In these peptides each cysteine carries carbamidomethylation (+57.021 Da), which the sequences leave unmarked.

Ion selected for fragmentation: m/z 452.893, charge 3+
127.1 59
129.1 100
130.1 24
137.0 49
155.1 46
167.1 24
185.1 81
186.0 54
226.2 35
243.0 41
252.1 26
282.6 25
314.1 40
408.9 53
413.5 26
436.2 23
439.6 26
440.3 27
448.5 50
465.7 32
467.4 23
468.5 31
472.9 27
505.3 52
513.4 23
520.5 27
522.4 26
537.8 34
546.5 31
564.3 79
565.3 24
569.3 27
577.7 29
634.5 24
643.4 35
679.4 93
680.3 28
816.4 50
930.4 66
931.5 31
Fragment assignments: 185.1 -> y1, 226.2 -> y3^2, 564.3 -> y4, 282.6 -> y4^2, 679.4 -> y5, 816.4 -> y6, 408.9 -> y6^2, 930.4 -> y7, 465.7 -> y7^2, 643.4 -> y11^2, 129.1 -> b2, 167.1 -> y1-H2O, 634.5 -> y11-H2O^2, 314.1 -> y2 or b4, 513.4 -> b10-H2O^2 or y8-H2O^2, 522.4 -> y8^2 or b10^2, 565.3 -> y4 iso1, 680.3 -> y5 iso1, 931.5 -> y7 iso1
Possible identities: {"AGGQINHDLHER[Label:13C(6)15N(4)]": "secure"}
Monoisotopic mass: 1355.6570 Da; Source protein: Midasin (MDN1, Q9NU22); Order not shown by the fragments: G3-I5, H10-E11

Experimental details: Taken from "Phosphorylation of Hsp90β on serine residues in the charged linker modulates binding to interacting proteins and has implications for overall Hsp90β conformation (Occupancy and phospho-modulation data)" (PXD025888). Species of origin: Homo sapiens. Acquisition instrument: Orbitrap Fusion. The fragment scans are low resolution (about ±0.5 m/z).